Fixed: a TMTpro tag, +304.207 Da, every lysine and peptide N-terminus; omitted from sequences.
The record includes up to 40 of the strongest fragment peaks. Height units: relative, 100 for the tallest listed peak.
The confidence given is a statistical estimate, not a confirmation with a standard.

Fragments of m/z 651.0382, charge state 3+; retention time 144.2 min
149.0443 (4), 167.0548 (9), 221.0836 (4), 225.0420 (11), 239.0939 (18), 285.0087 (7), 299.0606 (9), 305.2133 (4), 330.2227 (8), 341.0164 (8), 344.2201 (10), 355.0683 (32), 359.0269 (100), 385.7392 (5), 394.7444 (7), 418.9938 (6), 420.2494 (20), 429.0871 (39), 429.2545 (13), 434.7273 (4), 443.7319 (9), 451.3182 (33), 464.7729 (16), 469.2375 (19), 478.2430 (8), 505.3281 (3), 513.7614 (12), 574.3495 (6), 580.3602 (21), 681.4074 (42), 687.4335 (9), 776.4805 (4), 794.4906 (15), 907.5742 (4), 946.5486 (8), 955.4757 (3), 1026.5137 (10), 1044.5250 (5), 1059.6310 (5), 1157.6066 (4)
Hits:
1. SIS(ph)LTSALLTEK | 65%
2. SIS(ph)ITSALLTEK | 30%
These differ only by I and L, which have the same mass.
Fragment annotation for the leading candidate:
681.41,y3
451.32,y1
580.36,y2
794.49,y4
1026.51,b7-H2O
687.43,b4-H3PO4
946.55,b7-H3PO4
574.35,b3-H3PO4
1059.63,b8-H3PO4
1044.53,b7
776.48,y4-H2O
1157.61,b8
305.21,intact tag
907.57,y5
955.48,b6-H2O
505.33,b2

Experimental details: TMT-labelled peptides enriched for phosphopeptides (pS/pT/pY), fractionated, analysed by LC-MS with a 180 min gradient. Sample conditions: fraction: 1. Protease for the digest: trypsin. Peptides were fragmented with HCD.